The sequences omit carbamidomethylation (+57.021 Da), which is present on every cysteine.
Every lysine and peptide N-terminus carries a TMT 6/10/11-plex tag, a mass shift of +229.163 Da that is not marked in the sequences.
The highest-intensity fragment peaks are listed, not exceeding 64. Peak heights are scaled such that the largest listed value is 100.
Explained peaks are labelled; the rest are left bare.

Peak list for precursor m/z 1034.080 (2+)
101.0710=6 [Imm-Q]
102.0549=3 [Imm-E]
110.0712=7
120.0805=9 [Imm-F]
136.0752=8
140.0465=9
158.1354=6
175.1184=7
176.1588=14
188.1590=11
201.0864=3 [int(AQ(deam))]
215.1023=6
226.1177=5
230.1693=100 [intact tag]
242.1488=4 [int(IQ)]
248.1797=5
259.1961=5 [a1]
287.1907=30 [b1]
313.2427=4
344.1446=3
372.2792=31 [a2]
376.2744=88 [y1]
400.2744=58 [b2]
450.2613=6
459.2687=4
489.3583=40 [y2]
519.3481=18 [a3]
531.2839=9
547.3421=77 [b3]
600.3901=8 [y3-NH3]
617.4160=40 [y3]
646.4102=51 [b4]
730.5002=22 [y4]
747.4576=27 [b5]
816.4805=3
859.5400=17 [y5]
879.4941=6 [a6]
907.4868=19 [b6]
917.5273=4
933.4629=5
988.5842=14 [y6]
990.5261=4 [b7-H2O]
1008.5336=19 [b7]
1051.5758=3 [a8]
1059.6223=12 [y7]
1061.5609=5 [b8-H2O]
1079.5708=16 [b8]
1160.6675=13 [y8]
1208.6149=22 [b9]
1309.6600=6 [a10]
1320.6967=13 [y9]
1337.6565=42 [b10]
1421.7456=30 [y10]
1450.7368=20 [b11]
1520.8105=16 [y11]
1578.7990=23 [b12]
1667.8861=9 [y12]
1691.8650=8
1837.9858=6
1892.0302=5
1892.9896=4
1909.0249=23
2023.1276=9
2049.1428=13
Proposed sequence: GLFVTCTAQ(deam)EIQIK [0.99]
Monoisotopic mass: 2066.1488 Da
Bonds covered: 13 of 13
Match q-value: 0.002
Protein's organism: Nematostella vectensis
Observed mass: 2066.145 Da
Order not shown by the fragments: none

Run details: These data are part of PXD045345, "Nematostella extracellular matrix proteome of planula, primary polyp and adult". In terms of species, the sample is from Nematostella vectensis. The sample: material: decellularized mesoglea (extracellular matrix). Proteins were subjected to digestion with trypsin. Tandem mass spectra were obtained on Q Exactive.